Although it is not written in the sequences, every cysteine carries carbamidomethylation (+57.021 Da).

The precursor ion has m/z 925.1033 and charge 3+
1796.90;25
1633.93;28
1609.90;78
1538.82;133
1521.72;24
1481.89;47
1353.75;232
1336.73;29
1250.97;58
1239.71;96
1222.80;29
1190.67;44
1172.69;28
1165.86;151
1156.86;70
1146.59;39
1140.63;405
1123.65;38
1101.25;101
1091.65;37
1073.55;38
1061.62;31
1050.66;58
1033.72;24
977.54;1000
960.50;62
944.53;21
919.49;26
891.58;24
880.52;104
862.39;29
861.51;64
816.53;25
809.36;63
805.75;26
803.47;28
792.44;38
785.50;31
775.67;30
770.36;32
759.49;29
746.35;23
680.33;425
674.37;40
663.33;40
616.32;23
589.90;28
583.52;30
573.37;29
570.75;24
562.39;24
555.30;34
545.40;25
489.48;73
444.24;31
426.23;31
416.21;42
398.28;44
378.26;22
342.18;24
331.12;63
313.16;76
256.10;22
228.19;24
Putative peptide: DGTGIETFDDLAGKNVYPAEPGYSTR (near certain)
PTMs: none
Molecular formula: C121H181N31O44
Monoisotopic mass: 2772.2879 Da
Precursor error: +0.1 ppm
Share of listed intensity explained: 77%
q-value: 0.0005
Neutral mass: 2772.288 Da
Annotated peaks:
1796.90;25 <b17>
1633.93;28 <b16>
1609.90;78 <y15>
1538.82;133 <y14>
1521.72;24 <?>
1481.89;47 <y13>
1353.75;232 <y12>
1336.73;29 <y12-17>
1250.97;58 <?>
1239.71;96 <y11>
1222.80;29 <?>
1190.67;44 <?>
1172.69;28 <?>
1165.86;151 <y21^2>
1156.86;70 <?>
1146.59;39 <b11-18>
1140.63;405 <y10>
1123.65;38 <y10-17>
1101.25;101 <y20^2>
1091.65;37 <?>
1073.55;38 <?>
1061.62;31 <?>
1050.66;58 <y19^2>
1033.72;24 <?>
977.54;1000 <y9>
960.50;62 <y9-17>
944.53;21 <?>
919.49;26 <?>
891.58;24 <?>
880.52;104 <y8>
862.39;29 <?>
861.51;64 <?>
816.53;25 <?>
809.36;63 <y7>
805.75;26 <?>
803.47;28 <b8-18>
792.44;38 <y7-17>
785.50;31 <?>
775.67;30 <?>
770.36;32 <?>
759.49;29 <?>
746.35;23 <?>
680.33;425 <y6>
674.37;40 <b7>
663.33;40 <?>
616.32;23 <?>
589.90;28 <?>
583.52;30 <?>
573.37;29 <b6>
570.75;24 <?>
562.39;24 <?>
555.30;34 <b6-18>
545.40;25 <?>
489.48;73 <y9^2>
444.24;31 <b5>
426.23;31 <b5-18>
416.21;42 <?>
398.28;44 <?>
378.26;22 <?>
342.18;24 <?>
331.12;63 <b4>
313.16;76 <b4-18>
256.10;22 <b3-18>
228.19;24 <?>

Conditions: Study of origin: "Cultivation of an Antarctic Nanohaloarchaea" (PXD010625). Sample details: run type: fraction series; organism: Candidatus Nanohaloarchaeum antarcticus with Halorubrum lacusprofundi (enrichment co-culture); material: cells (whole cell protein extract); extract: SDS-PAGE gel slice, in-gel trypsin digest; fraction: gel slice 175-315 kDa. Enzyme used for proteolysis: trypsin. For these measurements the instrument was Orbitrap Fusion Lumos. Expect fragment mass errors of up to 0.5 m/z.